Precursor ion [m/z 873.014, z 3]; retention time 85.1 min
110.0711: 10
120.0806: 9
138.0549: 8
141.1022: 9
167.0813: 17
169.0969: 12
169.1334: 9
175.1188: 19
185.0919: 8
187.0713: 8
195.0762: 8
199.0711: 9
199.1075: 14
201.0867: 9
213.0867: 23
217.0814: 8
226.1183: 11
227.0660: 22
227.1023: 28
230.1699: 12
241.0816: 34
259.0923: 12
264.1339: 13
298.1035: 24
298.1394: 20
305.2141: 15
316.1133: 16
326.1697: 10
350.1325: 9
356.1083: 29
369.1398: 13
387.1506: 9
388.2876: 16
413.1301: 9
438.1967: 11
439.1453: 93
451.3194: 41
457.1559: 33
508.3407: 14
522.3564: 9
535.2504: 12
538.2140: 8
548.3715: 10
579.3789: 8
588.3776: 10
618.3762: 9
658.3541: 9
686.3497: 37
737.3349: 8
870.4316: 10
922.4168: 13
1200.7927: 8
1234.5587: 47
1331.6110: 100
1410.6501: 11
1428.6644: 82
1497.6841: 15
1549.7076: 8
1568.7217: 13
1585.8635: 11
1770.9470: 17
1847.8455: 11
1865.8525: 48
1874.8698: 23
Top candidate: [Acetyl]-S[Phospho]EDTVPEAAS[Phospho]PPPSQGQHYFDR, moderate, 80%; else [Acetyl]-SEDT[Phospho]VPEAAS[Phospho]PPPSQGQHYFDR, very weak, 15%
Same sequence; the site is what is uncertain.
Species: Rattus norvegicus
Assignments for the first candidate:
m/z 110.0711: Imm-H
m/z 120.0806: Imm-F
m/z 175.1188: y1
m/z 241.0816: b2-H3PO4
m/z 298.1394: int. PEA
m/z 326.1697: int. VPE
m/z 356.1083: b3-H3PO4
m/z 457.1559: b4-H3PO4
m/z 737.3349: y5
m/z 922.4168: y7
m/z 1234.5587: y10
m/z 1331.6110: y11
m/z 1410.6501: y12-H2O
m/z 1428.6644: y12
m/z 1497.6841: y13-H3PO4
m/z 1568.7217: y14-H3PO4
m/z 1865.8525: y17-H3PO4

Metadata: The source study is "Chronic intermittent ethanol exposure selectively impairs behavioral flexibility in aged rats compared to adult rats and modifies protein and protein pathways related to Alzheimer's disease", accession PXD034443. Taxon: Rattus norvegicus. Protease: trypsin. The experiment used Q Exactive HF as its mass spectrometer.